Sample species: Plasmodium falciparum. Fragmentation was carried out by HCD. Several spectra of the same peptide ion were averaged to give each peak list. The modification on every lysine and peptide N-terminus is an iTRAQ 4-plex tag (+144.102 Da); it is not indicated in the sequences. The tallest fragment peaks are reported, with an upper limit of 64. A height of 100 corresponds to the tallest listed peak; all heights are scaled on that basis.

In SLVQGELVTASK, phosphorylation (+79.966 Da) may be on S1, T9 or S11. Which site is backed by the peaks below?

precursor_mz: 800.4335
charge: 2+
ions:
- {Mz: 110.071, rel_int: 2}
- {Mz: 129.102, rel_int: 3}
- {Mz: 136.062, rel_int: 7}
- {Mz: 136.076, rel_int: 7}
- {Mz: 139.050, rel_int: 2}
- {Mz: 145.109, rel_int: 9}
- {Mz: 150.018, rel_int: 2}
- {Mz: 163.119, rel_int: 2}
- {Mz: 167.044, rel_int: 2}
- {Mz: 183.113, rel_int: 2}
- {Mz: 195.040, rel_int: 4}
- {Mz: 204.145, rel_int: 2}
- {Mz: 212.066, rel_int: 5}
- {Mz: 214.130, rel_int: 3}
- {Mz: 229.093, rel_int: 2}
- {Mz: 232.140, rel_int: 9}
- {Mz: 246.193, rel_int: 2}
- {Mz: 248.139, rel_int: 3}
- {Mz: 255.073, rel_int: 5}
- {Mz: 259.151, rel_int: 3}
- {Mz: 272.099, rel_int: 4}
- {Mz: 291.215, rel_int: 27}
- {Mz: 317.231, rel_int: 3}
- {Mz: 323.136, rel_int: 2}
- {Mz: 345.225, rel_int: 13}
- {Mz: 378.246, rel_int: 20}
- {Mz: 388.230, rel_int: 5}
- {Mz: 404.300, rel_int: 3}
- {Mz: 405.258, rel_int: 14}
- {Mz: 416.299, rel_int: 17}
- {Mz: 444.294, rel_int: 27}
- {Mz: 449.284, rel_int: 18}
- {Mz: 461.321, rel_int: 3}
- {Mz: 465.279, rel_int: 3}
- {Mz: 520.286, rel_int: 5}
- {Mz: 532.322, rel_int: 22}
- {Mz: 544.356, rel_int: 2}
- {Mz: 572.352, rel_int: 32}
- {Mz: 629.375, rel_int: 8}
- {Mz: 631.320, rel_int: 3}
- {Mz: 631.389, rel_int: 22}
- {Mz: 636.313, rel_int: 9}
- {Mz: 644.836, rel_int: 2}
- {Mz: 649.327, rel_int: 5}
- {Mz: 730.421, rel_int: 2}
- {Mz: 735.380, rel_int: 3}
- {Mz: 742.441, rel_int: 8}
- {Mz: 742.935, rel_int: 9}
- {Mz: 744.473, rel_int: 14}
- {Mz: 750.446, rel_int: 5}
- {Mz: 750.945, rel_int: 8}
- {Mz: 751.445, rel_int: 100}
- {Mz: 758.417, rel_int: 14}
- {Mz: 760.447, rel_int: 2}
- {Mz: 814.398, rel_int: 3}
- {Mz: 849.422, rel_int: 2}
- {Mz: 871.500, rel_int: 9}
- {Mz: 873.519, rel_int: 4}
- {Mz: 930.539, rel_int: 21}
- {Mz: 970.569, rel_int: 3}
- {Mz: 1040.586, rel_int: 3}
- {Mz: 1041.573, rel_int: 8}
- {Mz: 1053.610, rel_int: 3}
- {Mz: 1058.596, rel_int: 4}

The modification sits at T9, so the peptide is SLVQGELVT[+79.9663]ASK. Agreement with y2 at 378.246 and y3 at 449.284 is found for T9 but not for S11. b3 at 444.294, b4 at 572.352 and b6 at 758.417 can be explained by T9 but not by S1.

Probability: 0.99
Assigned peaks:
tag ion	145.109
a1	204.145
b1	232.140
y1	291.215
a2	317.231
b2	345.225
y2	378.246
a3	416.299
b3	444.294
y3	449.284
y4-H3PO4	532.322
a4	544.356
b4	572.352
b5	629.375
y5-H3PO4	631.389
a6	730.421
y6-H3PO4	744.473
precursor-H3PO4²⁺	751.445
b6	758.417
b7	871.500
y7-H3PO4	873.519
y8-H3PO4	930.539
b8	970.569
b9-H3PO4	1053.610
y9-H3PO4	1058.596